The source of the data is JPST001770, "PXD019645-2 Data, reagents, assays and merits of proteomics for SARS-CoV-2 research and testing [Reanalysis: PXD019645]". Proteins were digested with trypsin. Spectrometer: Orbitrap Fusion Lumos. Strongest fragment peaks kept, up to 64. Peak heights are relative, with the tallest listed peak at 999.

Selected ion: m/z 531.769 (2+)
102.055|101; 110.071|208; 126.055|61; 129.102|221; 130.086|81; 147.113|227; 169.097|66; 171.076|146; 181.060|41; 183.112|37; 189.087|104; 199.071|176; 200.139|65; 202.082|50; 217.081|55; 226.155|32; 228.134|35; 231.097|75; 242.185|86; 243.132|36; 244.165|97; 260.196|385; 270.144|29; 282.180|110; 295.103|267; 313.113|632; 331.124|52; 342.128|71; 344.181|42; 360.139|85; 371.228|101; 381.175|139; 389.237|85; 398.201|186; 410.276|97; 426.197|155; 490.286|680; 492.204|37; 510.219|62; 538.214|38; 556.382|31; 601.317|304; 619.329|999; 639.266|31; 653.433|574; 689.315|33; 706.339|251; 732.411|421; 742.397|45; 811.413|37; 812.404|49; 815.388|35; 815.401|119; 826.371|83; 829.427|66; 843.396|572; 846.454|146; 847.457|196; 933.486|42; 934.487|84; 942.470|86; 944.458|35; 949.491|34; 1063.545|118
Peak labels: 102.055: a(1), 129.102: y(1)-H2O, 130.086: y(1)-NH3, 147.113: y(1), 189.087: a(2), 199.071: b(2)-H2O, 200.139: int NL-CO, 202.082: int SN, 217.081: b(2), 228.134: int NL, 231.097: int ET, 242.185: y(2)-H2O, 243.132: int LE, 260.196: y(2), 313.113: b(3)-H2O, 331.124: b(3), 342.128: int ETE-H2O, 344.181: int LET, 360.139: int ETE, 371.228: y(3)-H2O, 389.237: y(3), 426.197: b(4)-H2O, 490.286: y(4), 601.317: y(5)-H2O, 619.329: y(5), 732.411: y(6), 829.427: y(7)-NH3, 846.454: y(7), 933.486: y(8)
Interpretation: ESNLETELK (confident)
Modifications: none
Theoretical neutral mass: 1061.5241 Da
Share of listed intensity explained: 58%
Bonds covered: 8 of 8
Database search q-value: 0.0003
Precursor neutral mass: 1061.523 Da